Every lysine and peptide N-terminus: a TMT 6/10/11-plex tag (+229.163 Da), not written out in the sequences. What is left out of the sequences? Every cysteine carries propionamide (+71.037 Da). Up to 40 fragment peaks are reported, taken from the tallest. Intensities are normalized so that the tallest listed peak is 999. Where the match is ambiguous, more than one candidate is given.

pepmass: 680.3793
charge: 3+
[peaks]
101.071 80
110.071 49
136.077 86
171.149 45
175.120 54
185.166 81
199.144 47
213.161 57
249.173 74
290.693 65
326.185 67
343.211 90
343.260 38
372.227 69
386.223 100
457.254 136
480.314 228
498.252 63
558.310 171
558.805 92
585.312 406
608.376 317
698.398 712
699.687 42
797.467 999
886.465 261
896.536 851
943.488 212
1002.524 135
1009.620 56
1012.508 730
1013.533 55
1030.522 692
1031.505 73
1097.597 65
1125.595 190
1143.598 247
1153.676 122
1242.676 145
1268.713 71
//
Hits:
* LHQYDGSIVVIQNPAR - 99%
PTMs: only the fixed ones; Elemental formula: C88[13C]4H148N25[15N]O26; Calculated monoisotopic mass: 2038.1163 Da; Precursor mass error: -0.1 ppm; Intensity explained: 90%; Bond coverage: 14 of 15; Order not fixed by the main ion series: P14-A15
Peak labels: immonium Q 101.07, immonium H 110.07, immonium Y 136.08, internal-VV-CO 171.15, y1 175.12, internal-IV-CO 185.17, internal-VV 199.14, internal-IV 213.16, y3-NH3 326.19, y3 343.21, b1 343.26, b4++ 386.22, y4 457.25, b2 480.31, y5 585.31, b3 608.38, y6 698.40, y7 797.47, b5 886.47, y8 896.54, b6 943.49, a7 1002.52, y9 1009.62, b7-H2O 1012.51, b7 1030.52, b8-H2O 1125.60, b8 1143.60, y11 1153.68, b9 1242.68, y12 1268.71

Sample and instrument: The sample was taken from Mus musculus. Sample details: material: brain myelin; mixed conditions: wild type and FA2H knockout at 6, 13 and 17 months. Peptides were generated by digestion with trypsin. The mass spectrometer used for acquisition was LTQ Orbitrap Velos. Where isotope peaks gave a fragment's charge, it was converted to its singly charged m/z.